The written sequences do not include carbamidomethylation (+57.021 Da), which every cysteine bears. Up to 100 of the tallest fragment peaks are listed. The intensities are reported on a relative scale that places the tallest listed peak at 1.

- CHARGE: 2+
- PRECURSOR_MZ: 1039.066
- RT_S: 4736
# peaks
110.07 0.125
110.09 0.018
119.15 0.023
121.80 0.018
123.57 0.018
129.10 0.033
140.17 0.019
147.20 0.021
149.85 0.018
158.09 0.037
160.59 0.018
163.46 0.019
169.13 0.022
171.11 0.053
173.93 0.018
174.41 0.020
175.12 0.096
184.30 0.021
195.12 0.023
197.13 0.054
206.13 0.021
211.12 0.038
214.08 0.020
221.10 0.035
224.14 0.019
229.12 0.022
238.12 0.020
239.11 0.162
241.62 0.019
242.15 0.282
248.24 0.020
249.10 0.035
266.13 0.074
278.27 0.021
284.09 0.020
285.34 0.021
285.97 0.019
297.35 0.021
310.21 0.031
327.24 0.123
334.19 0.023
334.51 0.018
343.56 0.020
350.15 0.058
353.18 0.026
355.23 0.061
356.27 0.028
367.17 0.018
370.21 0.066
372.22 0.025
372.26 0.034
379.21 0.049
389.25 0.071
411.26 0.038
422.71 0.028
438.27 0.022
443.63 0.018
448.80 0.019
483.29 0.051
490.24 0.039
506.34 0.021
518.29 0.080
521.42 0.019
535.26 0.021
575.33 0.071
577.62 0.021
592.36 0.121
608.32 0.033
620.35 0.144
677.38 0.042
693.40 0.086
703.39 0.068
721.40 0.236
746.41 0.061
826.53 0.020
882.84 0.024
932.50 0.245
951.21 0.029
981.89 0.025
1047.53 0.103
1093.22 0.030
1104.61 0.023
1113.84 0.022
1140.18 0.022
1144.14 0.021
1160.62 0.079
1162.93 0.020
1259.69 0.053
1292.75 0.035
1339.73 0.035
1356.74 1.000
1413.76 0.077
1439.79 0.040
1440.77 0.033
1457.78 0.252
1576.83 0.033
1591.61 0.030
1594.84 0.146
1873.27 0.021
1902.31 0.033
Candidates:
1) LGALQHTPVLDSVVEETLR 0.99
Mods: none
Elemental formula: C91H153N25O30
Monoisotopic mass: 2076.1215 Da
Share of listed intensity explained: 76%
Bond coverage: 14 of 18
From protein: 7-alpha-hydroxycholest-4-en-3-one 12-alpha-hydroxylase (CYP8B1, Q9UNU6)
Taxon: Homo sapiens
Order taken from the database: L1-G2, S12-V13, V14-E15, T17-L18
Peak assignments: 175.12 = y1 | 389.25 = y3 | 518.29 = y4 | 746.41 = y6 | 932.50 = y8 | 1047.53 = y9 | 1160.62 = y10 | 1259.69 = y11 | 1356.74 = y12 | 1457.78 = y13 | 1594.84 = y14 | 171.11 = b2 | 242.15 = b3 | 355.23 = b4 | 483.29 = b5 | 620.35 = b6 | 721.40 = b7 | 158.09 = y1-NH3 | 372.22 = y3-NH3 | 1339.73 = y12-NH3 | 1439.79 = y13-H2O | 1440.77 = y13-NH3 | 1576.83 = y14-H2O | 224.14 = b3-H2O | 703.39 = b7-H2O | 608.32 = b12-NH3(2+) | 1413.76 = b14-NH3 | 327.24 = a4 | 592.36 = a6 | 693.40 = a7 | 169.13 = internal-PV-CO | 197.13 = internal-PV | 211.12 = internal-HT-CO | 221.10 = internal-HT-H2O | 229.12 = internal-LD | 239.11 = internal-HT | 266.13 = internal-QH | 310.21 = internal-PVL | 367.17 = internal-QHT | 370.21 = internal-GALQ | 379.21 = internal-LQH | 411.26 = internal-TPVL | 110.07 = immonium H

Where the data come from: The biological material was derived from Homo sapiens. Recorded for this sample: clinical group: histologically normal; time: adult; material: liver; extract: basic reversed-phase peptide fractionation; method: basic reversed-phase fractionation, LTQ Orbitrap Elite; fraction: 21. Cleaved with trypsin. Fragmentation mode: HCD.